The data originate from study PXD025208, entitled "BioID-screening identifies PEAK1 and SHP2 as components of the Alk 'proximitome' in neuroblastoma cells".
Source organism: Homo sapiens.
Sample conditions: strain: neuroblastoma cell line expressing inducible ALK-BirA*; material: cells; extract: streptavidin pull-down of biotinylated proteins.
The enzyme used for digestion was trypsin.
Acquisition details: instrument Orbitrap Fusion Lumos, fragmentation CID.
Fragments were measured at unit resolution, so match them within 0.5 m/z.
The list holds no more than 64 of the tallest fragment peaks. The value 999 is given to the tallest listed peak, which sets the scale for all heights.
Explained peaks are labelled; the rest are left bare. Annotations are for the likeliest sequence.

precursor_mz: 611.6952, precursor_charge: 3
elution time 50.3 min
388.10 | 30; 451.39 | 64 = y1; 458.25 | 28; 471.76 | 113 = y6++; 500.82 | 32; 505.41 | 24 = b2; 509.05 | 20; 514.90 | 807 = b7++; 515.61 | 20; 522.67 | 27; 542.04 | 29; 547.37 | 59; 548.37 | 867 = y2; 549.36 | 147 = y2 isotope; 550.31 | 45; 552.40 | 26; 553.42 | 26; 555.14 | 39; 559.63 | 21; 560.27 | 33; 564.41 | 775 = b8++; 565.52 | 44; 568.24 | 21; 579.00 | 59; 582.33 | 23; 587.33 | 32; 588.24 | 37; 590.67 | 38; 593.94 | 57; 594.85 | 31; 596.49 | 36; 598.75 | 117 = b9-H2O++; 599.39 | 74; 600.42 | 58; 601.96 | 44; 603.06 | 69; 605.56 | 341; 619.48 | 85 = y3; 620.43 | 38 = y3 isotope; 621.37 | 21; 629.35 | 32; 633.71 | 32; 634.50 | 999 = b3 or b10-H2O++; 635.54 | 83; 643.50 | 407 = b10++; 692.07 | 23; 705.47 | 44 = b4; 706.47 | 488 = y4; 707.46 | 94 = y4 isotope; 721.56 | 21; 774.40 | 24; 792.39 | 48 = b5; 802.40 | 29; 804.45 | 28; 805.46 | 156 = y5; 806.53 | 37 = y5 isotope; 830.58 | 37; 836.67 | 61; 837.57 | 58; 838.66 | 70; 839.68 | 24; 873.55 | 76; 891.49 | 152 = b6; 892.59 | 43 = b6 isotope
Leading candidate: (tmtpro)-SIEASVHVSAPK(tmtpro)
Reliability: very strong
Lower-ranked matches: none
Matched intensity: 73%
Cleavages seen: 9 of 11
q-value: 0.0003
Protein match: Protein AHNAK2 (AHNAK2, Q8IVF2)
Protein positions: 3821-3832
Observed mass: 1832.064 Da
Stretches of unproven order: S1-I2, E3-A4